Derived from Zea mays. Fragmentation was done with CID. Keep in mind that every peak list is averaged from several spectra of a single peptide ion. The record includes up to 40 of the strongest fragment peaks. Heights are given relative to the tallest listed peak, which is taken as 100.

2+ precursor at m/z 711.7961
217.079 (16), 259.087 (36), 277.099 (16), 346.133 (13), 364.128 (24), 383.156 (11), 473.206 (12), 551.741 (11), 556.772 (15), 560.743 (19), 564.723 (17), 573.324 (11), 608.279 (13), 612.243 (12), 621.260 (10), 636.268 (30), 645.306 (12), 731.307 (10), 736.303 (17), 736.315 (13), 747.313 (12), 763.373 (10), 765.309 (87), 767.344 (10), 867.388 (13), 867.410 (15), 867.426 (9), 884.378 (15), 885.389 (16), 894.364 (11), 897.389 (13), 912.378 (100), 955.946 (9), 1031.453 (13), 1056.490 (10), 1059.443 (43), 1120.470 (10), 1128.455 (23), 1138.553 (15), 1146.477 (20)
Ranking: {"YHTAYEFFSEE": 0.99}
PTMs: none
Monoisotopic mass: 1421.5776 Da
Matched intensity: 66%
Backbone bonds with an ion: 6 of 10
Residues the ladder does not order: Y1-A4
Peak identities:
217.079 → int(SE)
259.087 → y2-H2O
277.099 → y2
364.128 → y3
383.156 → b6 2+
473.206 → b4
608.279 → a5
621.260 → y10-H2O 2+
636.268 → b5
747.313 → b6-H2O
765.309 → b6
884.378 → a7
885.389 → a7 isotope
894.364 → b7-H2O
912.378 → b7
1031.453 → a8
1059.443 → b8
1128.455 → b9-H2O
1146.477 → b9